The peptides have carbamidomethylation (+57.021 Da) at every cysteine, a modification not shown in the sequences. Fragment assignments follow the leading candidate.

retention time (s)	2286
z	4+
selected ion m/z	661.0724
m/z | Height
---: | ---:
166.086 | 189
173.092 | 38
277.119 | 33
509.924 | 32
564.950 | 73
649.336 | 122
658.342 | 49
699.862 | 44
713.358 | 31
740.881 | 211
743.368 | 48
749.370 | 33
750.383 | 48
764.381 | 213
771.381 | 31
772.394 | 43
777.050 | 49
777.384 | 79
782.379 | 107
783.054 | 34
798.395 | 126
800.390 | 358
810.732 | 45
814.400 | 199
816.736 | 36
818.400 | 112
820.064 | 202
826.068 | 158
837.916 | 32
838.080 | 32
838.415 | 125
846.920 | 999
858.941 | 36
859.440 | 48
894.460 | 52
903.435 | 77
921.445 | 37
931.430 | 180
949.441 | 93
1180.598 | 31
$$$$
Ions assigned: 166.086 -> y1, 173.092 -> a2, 277.119 -> y2-H2O, 564.950 -> y15+++, 713.358 -> b7-H2O, 740.881 -> y13++, 749.370 -> b21+++, 783.054 -> b22+++, 798.395 -> y14++, 800.390 -> b8-H2O, 814.400 -> y22+++, 818.400 -> b8, 826.068 -> b23+++, 837.916 -> y15-H2O++, 838.080 -> y23+++, 838.415 -> y15-NH3++, 846.920 -> y15++, 903.435 -> y16-H2O++, 921.445 -> a9, 931.430 -> b9-H2O, 949.441 -> b9, 1180.598 -> y10
Best hit: EASLRSSSMPDSGRPAFRVVDTEF
Confidence: 90%
Modifications: none
Elemental formula: C112H177N33O39S
Theoretical neutral mass: 2640.2602 Da
Error: +0.1 ppm
Matched intensity: 71%
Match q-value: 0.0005
Protein: Cyclin-dependent kinase 16 (CDK16, Q00536)
Location: 473-496
Taxon: Homo sapiens

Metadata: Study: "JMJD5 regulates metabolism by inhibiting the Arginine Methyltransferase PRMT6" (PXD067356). Species listed for the study: Homo sapiens and Mus musculus. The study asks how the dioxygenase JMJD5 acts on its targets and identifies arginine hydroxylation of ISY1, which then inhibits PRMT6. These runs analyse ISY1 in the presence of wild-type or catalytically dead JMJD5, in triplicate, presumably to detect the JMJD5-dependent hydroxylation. PAC digest on HILIC beads (KingFisher) with trypsin; nanoLC on 25 cm Aurora C18 column, 70 min gradient; Orbitrap Fusion Lumos, DIA mode (45 windows). The sample: genotype: JMJD5 catalytically dead mutant. Protease used: trypsin. Fragmentation by HCD; spectra measured on Orbitrap Fusion Lumos.